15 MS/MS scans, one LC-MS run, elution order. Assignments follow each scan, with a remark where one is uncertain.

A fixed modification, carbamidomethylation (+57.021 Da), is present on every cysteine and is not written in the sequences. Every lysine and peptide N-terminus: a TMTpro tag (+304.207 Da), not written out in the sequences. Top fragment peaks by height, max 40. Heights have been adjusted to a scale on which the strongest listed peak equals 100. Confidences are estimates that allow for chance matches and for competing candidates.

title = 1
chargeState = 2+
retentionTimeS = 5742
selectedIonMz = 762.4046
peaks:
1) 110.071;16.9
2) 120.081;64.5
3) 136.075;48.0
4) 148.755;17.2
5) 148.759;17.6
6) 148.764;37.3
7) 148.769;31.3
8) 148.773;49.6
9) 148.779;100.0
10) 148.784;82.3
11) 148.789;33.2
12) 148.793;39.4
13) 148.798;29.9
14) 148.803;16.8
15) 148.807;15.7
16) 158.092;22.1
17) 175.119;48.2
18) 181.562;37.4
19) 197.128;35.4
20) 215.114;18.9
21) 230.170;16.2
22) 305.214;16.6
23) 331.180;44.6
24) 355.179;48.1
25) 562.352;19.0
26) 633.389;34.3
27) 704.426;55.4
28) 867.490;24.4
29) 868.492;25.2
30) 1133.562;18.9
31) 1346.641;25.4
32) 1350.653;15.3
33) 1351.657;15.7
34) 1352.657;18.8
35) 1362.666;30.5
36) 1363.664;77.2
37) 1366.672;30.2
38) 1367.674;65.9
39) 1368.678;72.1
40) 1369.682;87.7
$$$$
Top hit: SGLAAYFFMGR
Posterior probability: 99%
Modifications: only the fixed ones | Cleavages seen: 5 of 10 | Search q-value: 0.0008 | Taxon: Homo sapiens | Neutral mass: 1522.795 Da
Fragment matches:
120.081	imm F
136.075	imm Y
158.092	y1-NH3
175.119	y1
215.114	y2-NH3
305.214	whole tag
562.352	b3
633.389	b4
704.426	b5
867.490	b6
868.492	b6 iso1

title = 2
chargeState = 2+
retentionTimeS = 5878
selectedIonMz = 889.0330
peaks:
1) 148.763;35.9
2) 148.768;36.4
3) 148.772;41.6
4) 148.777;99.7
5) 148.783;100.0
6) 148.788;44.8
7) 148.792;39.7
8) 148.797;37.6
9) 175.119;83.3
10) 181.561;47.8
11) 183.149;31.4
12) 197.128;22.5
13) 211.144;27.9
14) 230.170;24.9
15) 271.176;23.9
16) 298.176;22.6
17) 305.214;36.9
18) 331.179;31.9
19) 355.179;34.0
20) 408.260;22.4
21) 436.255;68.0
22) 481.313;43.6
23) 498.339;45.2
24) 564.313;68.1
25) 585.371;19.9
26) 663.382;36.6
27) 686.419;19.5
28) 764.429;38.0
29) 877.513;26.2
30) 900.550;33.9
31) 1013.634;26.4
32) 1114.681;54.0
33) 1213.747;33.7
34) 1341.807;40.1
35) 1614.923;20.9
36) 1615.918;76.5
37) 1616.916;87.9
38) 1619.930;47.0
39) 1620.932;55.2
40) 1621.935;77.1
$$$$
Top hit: MQVTITLTSPIIR
Posterior probability: 99%
Modifications: only the fixed ones | Cleavages seen: 9 of 12 | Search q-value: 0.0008 | Taxon: Homo sapiens | Neutral mass: 1776.051 Da
Fragment matches:
175.119	y1
271.176	y2-NH3
298.176	int. SPI
305.214	whole tag
408.260	a1
436.255	b1
481.313	y4-NH3
498.339	y4
564.313	b2
585.371	y5
663.382	b3
686.419	y6
764.429	b4
877.513	b5
900.550	y8
1013.634	y9
1114.681	y10
1213.747	y11
1341.807	y12

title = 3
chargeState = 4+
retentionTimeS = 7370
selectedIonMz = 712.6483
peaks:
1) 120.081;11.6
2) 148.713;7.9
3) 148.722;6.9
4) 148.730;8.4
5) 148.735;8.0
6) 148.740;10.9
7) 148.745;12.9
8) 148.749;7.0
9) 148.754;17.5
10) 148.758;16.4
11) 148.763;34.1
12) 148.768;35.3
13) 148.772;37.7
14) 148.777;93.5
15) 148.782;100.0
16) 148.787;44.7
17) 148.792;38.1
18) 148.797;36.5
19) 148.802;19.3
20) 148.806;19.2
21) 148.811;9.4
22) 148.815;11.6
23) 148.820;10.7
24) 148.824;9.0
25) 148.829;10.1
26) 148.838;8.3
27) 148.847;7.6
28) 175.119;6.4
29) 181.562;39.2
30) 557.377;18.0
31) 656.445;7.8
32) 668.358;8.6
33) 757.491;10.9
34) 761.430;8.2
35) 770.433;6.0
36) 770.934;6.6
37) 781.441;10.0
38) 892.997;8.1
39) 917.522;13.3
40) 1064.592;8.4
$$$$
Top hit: FESILPRPHASIMFCTVGVLLR
Posterior probability: 90%
Modifications: only the fixed ones | Cleavages seen: 9 of 21 | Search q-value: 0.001 | Taxon: Homo sapiens | Neutral mass: 2846.564 Da
Fragment matches:
120.081	imm F
175.119	y1
557.377	y5
656.445	y6
668.358	b3
757.491	y7
761.430	b11-H2O++
770.433	b11++
770.934	b11++ iso1
781.441	b4
917.522	y8
1064.592	y9

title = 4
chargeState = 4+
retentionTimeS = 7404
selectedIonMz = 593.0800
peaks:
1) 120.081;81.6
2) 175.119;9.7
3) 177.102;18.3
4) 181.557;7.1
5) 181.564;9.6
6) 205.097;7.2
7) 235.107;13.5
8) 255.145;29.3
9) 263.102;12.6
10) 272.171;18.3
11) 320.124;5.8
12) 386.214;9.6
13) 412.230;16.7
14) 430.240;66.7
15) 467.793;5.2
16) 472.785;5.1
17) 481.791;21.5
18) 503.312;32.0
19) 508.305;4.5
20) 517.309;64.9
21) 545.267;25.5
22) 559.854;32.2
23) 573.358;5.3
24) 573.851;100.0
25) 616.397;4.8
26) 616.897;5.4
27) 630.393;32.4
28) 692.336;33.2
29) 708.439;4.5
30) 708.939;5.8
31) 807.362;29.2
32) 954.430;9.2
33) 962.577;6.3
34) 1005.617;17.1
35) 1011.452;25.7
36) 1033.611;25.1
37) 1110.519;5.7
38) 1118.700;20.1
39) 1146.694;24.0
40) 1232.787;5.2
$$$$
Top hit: RPFGISALIVGFDFDGTPR
Posterior probability: 99%
Modifications: only the fixed ones | Cleavages seen: 12 of 18 | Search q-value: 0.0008 | Taxon: Homo sapiens | Neutral mass: 2368.291 Da
Fragment matches:
120.081	imm F
175.119	y1
177.102	int. FG-CO
205.097	int. FG
235.107	int. FD-CO
255.145	y2-NH3
263.102	int. FD
272.171	y2
320.124	int. GFD
412.230	y4-H2O
430.240	y4
472.785	b6-H2O++
481.791	b6++
508.305	b7-H2O++
517.309	b7++
545.267	y5
573.851	b8++
630.393	b9++
692.336	y6
708.439	b11++
708.939	b11++ iso1
807.362	y7
954.430	y8
962.577	b6
1005.617	a7
1011.452	y9
1033.611	b7
1110.519	y10
1118.700	a8
1146.694	b8

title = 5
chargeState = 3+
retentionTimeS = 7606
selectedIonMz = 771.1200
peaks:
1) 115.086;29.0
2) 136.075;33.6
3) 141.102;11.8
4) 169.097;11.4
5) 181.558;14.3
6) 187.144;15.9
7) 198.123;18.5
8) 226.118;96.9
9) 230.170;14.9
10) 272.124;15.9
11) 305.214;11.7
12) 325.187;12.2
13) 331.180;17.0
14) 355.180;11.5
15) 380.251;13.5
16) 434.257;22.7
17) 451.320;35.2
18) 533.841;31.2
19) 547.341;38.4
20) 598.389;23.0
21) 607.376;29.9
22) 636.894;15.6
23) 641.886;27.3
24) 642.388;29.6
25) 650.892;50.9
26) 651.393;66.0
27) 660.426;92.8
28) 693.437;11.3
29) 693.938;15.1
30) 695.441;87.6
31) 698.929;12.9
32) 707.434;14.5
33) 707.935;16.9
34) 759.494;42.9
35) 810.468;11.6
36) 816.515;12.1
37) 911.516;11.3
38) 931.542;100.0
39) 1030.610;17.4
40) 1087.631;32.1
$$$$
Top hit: EILVGDVGVTITDPFK
Posterior probability: 99%
Modifications: only the fixed ones | Cleavages seen: 13 of 15 | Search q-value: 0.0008 | Taxon: Homo sapiens | Neutral mass: 2310.338 Da
Fragment matches:
272.124	int. VGD
305.214	whole tag
434.257	b1
451.320	y1
547.341	b2
598.389	y2
660.426	b3
695.441	y3
759.494	b4
810.468	y4
816.515	b5
911.516	y5
931.542	b6
1030.610	b7
1087.631	b8

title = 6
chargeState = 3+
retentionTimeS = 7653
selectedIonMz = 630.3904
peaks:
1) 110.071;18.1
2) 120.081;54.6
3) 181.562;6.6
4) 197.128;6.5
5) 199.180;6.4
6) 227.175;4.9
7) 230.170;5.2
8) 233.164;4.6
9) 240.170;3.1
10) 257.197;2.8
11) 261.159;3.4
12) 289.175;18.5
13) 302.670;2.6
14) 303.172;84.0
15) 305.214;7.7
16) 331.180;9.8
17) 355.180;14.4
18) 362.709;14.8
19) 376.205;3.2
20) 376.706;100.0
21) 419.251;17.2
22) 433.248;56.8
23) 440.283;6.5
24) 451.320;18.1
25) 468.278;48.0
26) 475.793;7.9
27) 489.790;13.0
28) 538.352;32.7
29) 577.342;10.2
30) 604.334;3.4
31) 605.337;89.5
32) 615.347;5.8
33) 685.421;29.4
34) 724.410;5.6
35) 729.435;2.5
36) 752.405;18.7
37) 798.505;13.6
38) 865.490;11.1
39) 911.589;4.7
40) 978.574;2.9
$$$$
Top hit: YHFLILLFSK
Posterior probability: 99%
Modifications: only the fixed ones | Cleavages seen: 9 of 9 | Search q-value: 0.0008 | Taxon: Homo sapiens | Neutral mass: 1888.149 Da
Fragment matches:
110.071	imm H
120.081	imm F
199.180	int. LI-CO
227.175	int. LI
233.164	int. FL-CO
261.159	int. FL
303.172	b2++
305.214	whole tag
376.706	b3++
433.248	b4++
440.283	a1
451.320	y1
468.278	b1
489.790	b5++
538.352	y2
577.342	a2
605.337	b2
685.421	y3
724.410	a3
752.405	b3
798.505	y4
865.490	b4
911.589	y5
978.574	b5

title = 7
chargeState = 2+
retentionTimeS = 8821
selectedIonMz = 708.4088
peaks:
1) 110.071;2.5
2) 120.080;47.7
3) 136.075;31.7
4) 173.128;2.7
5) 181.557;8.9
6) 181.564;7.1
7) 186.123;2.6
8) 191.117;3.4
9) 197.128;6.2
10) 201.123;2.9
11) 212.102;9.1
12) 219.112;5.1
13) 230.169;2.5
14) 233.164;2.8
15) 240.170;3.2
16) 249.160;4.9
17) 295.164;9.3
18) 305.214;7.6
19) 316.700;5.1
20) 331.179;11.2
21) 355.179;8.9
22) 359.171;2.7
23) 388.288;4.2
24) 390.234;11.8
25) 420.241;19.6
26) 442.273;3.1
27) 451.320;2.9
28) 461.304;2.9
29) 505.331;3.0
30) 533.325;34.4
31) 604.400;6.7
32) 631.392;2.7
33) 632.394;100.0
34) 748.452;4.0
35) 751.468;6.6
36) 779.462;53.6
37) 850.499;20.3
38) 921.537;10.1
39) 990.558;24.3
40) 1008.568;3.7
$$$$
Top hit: DIVFAASLYL
Posterior probability: 99%
Modifications: only the fixed ones | Cleavages seen: 8 of 9 | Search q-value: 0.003 | Taxon: Homo sapiens | Neutral mass: 1414.803 Da
Fragment matches:
120.080	imm F
136.075	imm Y
173.128	int. SL-CO
191.117	int. FA-CO
201.123	int. SL
219.112	int. FA
295.164	y2
305.214	whole tag
420.241	b1
505.331	a2
533.325	b2
604.400	a3
632.394	b3
751.468	a4
779.462	b4
850.499	b5
921.537	b6
990.558	b7-H2O
1008.568	b7

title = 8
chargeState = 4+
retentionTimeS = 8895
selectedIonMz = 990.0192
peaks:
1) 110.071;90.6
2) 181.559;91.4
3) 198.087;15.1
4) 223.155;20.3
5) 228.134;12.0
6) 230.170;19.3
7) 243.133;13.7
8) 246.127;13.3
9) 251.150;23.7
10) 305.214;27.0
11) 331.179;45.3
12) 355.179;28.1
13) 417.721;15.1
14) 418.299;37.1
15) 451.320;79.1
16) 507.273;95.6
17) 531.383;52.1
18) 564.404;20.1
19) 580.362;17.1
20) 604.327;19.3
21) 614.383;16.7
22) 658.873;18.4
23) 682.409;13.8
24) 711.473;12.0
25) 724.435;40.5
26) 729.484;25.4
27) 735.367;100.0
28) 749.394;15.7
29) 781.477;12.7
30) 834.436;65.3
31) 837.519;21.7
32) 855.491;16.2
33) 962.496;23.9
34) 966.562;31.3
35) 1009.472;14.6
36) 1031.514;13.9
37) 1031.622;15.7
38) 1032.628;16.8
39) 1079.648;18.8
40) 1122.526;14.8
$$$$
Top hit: SDPMVQCIIEESGEHIIAGAGELHLEICLK
Posterior probability: 90%
Modifications: only the fixed ones | Cleavages seen: 12 of 29 | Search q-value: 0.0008 | Taxon: Homo sapiens | Neutral mass: 3956.048 Da
Fragment matches:
110.071	imm H
223.155	int. HI-CO
228.134	int. VQ
243.133	int. IE
251.150	int. HI
305.214	whole tag
451.320	y1
507.273	b2
564.404	y2
604.327	b3
724.435	y3
735.367	b4
834.436	b5
837.519	y4
962.496	b6
966.562	y5
1079.648	y6
1122.526	b7

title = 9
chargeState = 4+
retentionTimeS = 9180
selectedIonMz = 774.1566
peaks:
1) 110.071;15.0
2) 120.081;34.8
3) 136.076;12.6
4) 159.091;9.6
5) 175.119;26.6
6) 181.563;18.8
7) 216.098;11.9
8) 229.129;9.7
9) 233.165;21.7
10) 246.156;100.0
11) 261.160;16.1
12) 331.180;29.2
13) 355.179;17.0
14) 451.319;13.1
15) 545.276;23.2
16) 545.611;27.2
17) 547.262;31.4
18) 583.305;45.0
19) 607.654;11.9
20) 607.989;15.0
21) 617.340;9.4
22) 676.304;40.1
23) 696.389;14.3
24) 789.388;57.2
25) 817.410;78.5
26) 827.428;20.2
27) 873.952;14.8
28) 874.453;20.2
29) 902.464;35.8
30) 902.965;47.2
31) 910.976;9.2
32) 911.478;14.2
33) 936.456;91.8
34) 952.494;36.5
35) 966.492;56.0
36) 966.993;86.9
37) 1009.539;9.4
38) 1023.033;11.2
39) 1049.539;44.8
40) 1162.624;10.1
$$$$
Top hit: YDIMHLRPMGDLGQLLFLEWDAR
Posterior probability: 99%
Modifications: only the fixed ones | Cleavages seen: 15 of 22 | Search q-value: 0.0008 | Taxon: Homo sapiens | Neutral mass: 3092.597 Da
Fragment matches:
110.071	imm H
120.081	imm F
136.076	imm Y
159.091	imm W
175.119	y1
229.129	y2-NH3
233.165	int. LF-CO
246.156	y2
261.160	int. LF
545.276	b11+++
545.611	b11+++ iso1
547.262	y4
583.305	b2
617.340	b7++
676.304	y5
696.389	b3
789.388	y6
817.410	b11++
827.428	b4
873.952	b12++
874.453	b12++ iso1
902.464	b13++
902.965	b13++ iso1
936.456	y7
966.492	b14++
966.993	b14++ iso1
1023.033	b15++
1049.539	y8
1162.624	y9

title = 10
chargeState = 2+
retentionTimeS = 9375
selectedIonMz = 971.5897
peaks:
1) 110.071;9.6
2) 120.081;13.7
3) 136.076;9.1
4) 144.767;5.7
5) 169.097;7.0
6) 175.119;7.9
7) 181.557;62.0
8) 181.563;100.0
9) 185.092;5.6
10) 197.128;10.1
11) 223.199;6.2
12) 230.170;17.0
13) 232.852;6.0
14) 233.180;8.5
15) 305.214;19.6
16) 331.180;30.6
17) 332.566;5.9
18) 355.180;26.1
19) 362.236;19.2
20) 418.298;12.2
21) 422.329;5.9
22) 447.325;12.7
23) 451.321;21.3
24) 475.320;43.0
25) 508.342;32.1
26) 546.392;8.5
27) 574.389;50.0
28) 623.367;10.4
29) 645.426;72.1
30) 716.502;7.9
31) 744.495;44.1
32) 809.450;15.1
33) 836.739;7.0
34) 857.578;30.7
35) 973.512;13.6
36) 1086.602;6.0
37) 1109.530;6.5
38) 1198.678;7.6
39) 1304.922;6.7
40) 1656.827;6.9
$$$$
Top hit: GLVAVLLYWDGK
Posterior probability: 99%
Modifications: only the fixed ones | Cleavages seen: 10 of 11 | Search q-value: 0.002 | Taxon: Homo sapiens | Neutral mass: 1941.165 Da
Fragment matches:
136.076	imm Y
305.214	whole tag
362.236	b1
447.325	a2
451.321	y1
475.320	b2
508.342	y2
546.392	a3
574.389	b3
623.367	y3
645.426	b4
716.502	a5
744.495	b5
809.450	y4
857.578	b6
1198.678	y7

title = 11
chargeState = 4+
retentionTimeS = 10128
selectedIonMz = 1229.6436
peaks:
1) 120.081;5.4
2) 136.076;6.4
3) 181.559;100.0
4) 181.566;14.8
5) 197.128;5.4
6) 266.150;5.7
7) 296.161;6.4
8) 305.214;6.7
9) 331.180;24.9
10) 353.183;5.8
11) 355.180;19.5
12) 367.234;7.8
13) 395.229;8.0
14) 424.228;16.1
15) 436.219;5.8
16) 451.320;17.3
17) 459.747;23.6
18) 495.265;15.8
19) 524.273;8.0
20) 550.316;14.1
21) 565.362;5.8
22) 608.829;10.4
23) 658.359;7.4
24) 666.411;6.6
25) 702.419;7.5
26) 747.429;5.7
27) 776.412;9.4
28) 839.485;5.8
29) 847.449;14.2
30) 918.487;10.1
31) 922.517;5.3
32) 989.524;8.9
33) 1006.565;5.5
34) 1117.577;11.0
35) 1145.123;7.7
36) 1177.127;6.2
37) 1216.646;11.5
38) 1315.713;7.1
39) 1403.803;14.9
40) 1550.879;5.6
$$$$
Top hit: GSTPEAAAQVVQWVSFADSDIVPPASTWVFPTLGIM[Oxidation]HHNK
Posterior probability: 85%
Competing matches: something unlisted (prob. 15%)
Modifications: oxidation on M36 | Cleavages seen: 13 of 39 | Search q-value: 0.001 | Taxon: Homo sapiens | Neutral mass: 4914.545 Da
Fragment matches:
120.081	imm F
266.150	int. PPA
305.214	whole tag
353.183	int. PPAS
451.320	y1
550.316	b3
565.362	y2
702.419	y3
776.412	b5
839.485	y4
847.449	b6
918.487	b7
922.517	y5-CH4SO
989.524	b8
1117.577	b9
1145.123	y18-CH4SO++
1177.127	y18++
1216.646	b10
1315.713	b11
1403.803	y10-CH4SO
1550.879	y11-CH4SO

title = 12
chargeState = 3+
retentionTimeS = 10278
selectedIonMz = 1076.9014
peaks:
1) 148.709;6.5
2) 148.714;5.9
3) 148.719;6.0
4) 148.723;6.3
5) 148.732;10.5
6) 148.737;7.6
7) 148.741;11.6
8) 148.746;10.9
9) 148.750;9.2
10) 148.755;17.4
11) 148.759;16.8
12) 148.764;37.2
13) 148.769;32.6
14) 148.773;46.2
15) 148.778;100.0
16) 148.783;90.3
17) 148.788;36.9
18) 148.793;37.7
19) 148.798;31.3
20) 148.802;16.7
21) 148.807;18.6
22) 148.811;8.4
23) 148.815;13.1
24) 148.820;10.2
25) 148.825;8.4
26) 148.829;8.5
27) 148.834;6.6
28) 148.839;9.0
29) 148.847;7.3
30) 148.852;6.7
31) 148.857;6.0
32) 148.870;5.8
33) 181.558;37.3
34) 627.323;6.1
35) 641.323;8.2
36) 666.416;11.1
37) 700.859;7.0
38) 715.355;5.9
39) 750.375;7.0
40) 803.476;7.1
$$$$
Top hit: TLFHFGNCFALAYFPYFITYK
Posterior probability: 60%
Competing matches: something unlisted (prob. 40%)
Neutral mass: 3227.682 Da
Fragment matches:
641.323	b8++
666.416	b3
750.375	b10++
803.476	b4

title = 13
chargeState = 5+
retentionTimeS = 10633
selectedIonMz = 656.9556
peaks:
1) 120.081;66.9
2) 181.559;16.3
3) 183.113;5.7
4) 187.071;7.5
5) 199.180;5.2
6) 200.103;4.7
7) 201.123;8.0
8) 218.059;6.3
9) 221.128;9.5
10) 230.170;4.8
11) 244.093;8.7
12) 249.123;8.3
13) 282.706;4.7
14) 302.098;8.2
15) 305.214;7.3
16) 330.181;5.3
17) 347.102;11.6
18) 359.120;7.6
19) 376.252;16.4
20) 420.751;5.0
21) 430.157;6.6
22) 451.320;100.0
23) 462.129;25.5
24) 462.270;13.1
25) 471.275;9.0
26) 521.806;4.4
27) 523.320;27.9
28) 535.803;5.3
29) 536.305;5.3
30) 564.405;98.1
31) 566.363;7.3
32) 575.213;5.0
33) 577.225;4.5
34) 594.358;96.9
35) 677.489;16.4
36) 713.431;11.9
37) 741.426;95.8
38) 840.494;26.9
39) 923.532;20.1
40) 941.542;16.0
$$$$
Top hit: AFAFVTFADDQIAQSLCGEDLIIK
Posterior probability: 90%
Modifications: only the fixed ones | Cleavages seen: 9 of 23 | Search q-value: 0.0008 | Taxon: Homo sapiens | Neutral mass: 3279.742 Da
Fragment matches:
120.081	imm F
183.113	int. VT-H2O
187.071	int. AD
200.103	int. AQ
201.123	int. VT
218.059	int. CG
221.128	int. TF-CO
244.093	int. DQ
249.123	int. TF
282.706	y2++
302.098	int. ADD
305.214	whole tag
347.102	int. CGE
359.120	int. DDQ
376.252	b1
430.157	int. ADDQ
451.320	y1
462.129	int. CGED
523.320	b2
564.405	y2
566.363	a3
594.358	b3
677.489	y3
713.431	a4
741.426	b4
840.494	b5
923.532	b6-H2O
941.542	b6

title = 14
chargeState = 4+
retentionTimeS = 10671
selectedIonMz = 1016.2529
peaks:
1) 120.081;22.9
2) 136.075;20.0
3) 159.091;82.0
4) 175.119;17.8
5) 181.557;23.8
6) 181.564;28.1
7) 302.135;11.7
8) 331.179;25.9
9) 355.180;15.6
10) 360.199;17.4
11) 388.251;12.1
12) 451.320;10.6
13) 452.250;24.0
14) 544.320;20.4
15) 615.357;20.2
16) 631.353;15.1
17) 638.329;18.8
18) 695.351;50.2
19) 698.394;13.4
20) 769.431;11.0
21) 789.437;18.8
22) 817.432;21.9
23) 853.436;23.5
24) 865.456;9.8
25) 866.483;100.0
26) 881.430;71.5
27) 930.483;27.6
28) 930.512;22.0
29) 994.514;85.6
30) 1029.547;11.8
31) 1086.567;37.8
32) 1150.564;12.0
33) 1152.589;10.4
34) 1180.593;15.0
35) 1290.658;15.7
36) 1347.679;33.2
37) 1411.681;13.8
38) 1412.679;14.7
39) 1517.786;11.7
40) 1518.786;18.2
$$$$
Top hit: M[Oxidation]WGWLWTEAGAQSELETALGIGGFGYPAM[Oxidation]AAINAR
Posterior probability: 80%
Competing matches: M[Oxidation]WGWLWTEAGAQSELETALGIGGFGYP[Oxidation]AMAAINAR (prob. 10%)
Taxon: Homo sapiens | Neutral mass: 4060.982 Da
Fragment matches (best match):
120.081	imm F
136.075	imm Y
159.091	imm W
175.119	y1
302.135	int. TEA
360.199	y3
452.250	b1
544.320	y5
615.357	y6
631.353	b3-CH4SO
638.329	b2
695.351	b3
698.394	y7-CH4SO
769.431	y8-CH4SO
817.432	b4-CH4SO
853.436	a4
866.483	y9-CH4SO
881.430	b4
930.483	y9
930.512	b5-CH4SO
994.514	b5
1029.547	y10-CH4SO
1086.567	y11-CH4SO
1150.564	y11
1180.593	b6
1290.658	y13-CH4SO
1347.679	y14-CH4SO
1411.681	y14
1412.679	y14 iso1
1517.786	y16-CH4SO
1518.786	y16-CH4SO iso1

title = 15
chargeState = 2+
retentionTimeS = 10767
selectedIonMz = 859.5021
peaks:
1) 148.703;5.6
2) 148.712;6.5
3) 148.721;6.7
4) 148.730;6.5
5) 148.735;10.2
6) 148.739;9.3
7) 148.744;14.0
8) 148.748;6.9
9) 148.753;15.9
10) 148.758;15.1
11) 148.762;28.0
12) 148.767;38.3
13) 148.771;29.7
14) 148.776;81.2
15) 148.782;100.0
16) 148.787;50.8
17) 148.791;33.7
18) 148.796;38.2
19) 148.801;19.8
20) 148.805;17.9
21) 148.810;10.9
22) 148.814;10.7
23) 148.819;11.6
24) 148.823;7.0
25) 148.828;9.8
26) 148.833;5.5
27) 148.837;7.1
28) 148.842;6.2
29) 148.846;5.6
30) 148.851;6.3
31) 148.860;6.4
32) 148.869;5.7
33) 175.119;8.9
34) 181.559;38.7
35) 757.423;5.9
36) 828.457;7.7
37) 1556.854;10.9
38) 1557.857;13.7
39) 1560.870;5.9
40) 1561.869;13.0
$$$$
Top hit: SFFAALVAAFTLR
Posterior probability: 90%
Modifications: only the fixed ones | Cleavages seen: 3 of 12 | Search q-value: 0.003 | Neutral mass: 1716.990 Da
Fragment matches:
175.119	y1
757.423	b4
828.457	b5

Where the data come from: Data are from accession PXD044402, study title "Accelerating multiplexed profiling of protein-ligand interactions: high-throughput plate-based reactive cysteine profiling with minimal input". Sample origin: Homo sapiens. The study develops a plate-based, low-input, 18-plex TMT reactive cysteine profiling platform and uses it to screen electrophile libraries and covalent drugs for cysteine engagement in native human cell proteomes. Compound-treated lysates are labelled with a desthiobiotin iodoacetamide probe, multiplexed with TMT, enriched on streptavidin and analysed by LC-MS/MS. Recorded for this sample: strain: HEK293T; material: cell lysate; extract: DBIA-labelled cysteine peptides, streptavidin enrichment. Protease used: trypsin. Run on Orbitrap Eclipse, fragmented with HCD.